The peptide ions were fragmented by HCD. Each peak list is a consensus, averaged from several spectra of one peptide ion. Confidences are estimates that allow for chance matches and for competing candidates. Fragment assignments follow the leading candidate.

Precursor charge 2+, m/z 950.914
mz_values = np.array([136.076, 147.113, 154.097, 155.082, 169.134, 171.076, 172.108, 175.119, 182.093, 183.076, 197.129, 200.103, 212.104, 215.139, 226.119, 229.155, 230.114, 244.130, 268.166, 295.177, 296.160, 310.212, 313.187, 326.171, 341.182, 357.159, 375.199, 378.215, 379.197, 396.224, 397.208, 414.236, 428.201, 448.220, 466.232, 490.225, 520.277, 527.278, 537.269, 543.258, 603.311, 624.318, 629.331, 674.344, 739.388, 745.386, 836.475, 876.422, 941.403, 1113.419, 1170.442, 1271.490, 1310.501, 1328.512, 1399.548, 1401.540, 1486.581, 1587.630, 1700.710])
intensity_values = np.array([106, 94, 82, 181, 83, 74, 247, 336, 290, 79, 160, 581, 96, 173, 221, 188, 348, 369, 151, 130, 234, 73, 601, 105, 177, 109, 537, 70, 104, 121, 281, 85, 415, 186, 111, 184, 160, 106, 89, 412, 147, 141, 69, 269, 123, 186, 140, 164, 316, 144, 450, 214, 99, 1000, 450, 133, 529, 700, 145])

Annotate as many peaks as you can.
175.119	y1
375.199	y3
490.225	y4
603.311	y5
674.344	y6
745.386	y7
200.103	b2
313.187	b3
414.236	b4
629.331	b7
182.093	b2-H2O
183.076	b2-NH3
295.177	b3-H2O
296.160	b3-NH3
396.224	b4-H2O
397.208	b4-NH3
172.108	a2
212.104	internal AGT-H2O
230.114	internal AGT

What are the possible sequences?
* QAITSAGTGC[+119.0041]M[+15.9949]AALDAER, 0.99